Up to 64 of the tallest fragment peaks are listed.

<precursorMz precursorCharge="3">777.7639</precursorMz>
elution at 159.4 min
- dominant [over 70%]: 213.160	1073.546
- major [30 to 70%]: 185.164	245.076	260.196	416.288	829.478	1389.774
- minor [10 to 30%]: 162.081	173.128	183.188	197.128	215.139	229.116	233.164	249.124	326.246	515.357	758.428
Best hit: VLLLDELTTFLDEADQVGVIK (prob. 90%)
Monoisotopic mass: 2330.2621 Da
Mass error: +3.3 ppm
Backbone bonds with an ion: 8 of 20
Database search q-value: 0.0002
Protein: ABC transporter domain-containing protein (LOC100813654, I1KBJ4)
Protein positions: 182-202
Protein's organism: Glycine max
Order not shown by the fragments: V1-L2, L4-L11, D12-E13, D15-Q16, G18-V19, I20-K21
Interpreted peaks:
m/z 185.164: a2+
m/z 197.128: int(LT-H2O)
m/z 213.160: b2+
m/z 215.139: int(LT)
m/z 229.116: int(LD)
m/z 245.076: int(DE)
m/z 249.124: int(TF)
m/z 260.196: y2+
m/z 326.246: b3+
m/z 416.288: y4+
m/z 515.357: y5+
m/z 758.428: y7+
m/z 829.478: y8+
m/z 1073.546: y10+

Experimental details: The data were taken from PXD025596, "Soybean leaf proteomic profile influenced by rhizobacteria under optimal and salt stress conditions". The sample derives from Glycine max. Sample details: material: leaf; setting: growth chamber, vermiculite; time: 28 days after planting. Digestion protease: trypsin. The data come from Q Exactive HF.